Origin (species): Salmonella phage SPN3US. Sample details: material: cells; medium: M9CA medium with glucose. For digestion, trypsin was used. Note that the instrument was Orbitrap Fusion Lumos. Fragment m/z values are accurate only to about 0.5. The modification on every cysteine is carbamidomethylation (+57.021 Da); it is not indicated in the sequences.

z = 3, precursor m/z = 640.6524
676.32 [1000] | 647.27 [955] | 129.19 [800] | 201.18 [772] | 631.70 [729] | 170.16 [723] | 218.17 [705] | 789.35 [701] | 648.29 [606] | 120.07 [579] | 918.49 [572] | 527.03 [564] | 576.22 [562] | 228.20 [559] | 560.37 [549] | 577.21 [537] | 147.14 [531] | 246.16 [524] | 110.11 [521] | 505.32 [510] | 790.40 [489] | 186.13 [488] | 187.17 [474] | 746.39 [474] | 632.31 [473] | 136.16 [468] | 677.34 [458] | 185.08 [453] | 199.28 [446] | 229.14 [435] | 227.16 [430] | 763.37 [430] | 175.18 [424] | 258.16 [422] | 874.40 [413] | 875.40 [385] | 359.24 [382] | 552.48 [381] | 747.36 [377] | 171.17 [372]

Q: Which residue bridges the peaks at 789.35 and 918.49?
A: The gap amounts to 129.14; the matching residue is glutamate (E) at residue mass 129.04.

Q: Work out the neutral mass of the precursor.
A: With 1.00728 as the proton mass, (m/z − 1.00728) × 3 = 1918.935 Da.

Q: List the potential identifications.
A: DRFSAVLEQGAVAAGGDEK
Assignment confidence: confident, 99%

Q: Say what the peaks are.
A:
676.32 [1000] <b(6)> | 647.27 [955] <y(7)> | 129.19 [800] <?> | 201.18 [772] <?> | 631.70 [729] <?> | 170.16 [723] <?> | 218.17 [705] <?> | 789.35 [701] <b(7)> | 648.29 [606] <?> | 120.07 [579] <F immonium> | 918.49 [572] <b(8)> | 527.03 [564] <?> | 576.22 [562] <y(6)> | 228.20 [559] <?> | 560.37 [549] <?> | 577.21 [537] <?> | 147.14 [531] <y(1)> | 246.16 [524] <?> | 110.11 [521] <?> | 505.32 [510] <y(5)> | 790.40 [489] <?> | 186.13 [488] <?> | 187.17 [474] <?> | 746.39 [474] <y(8)> | 632.31 [473] <?> | 136.16 [468] <?> | 677.34 [458] <b(6) 13C> | 185.08 [453] <?> | 199.28 [446] <?> | 229.14 [435] <?> | 227.16 [430] <?> | 763.37 [430] <?> | 175.18 [424] <?> | 258.16 [422] <?> | 874.40 [413] <y(10)> | 875.40 [385] <?> | 359.24 [382] <?> | 552.48 [381] <b(10)^2> | 747.36 [377] <?> | 171.17 [372] <?>

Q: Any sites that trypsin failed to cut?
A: Missed cleavage count: 1; located after R2.

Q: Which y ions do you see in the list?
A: y1, y5, y6, y7, y8 and y10.

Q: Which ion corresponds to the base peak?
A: m/z 676.32 represents b(6), namely the first 6 residues (DRFSAV), charge 1+.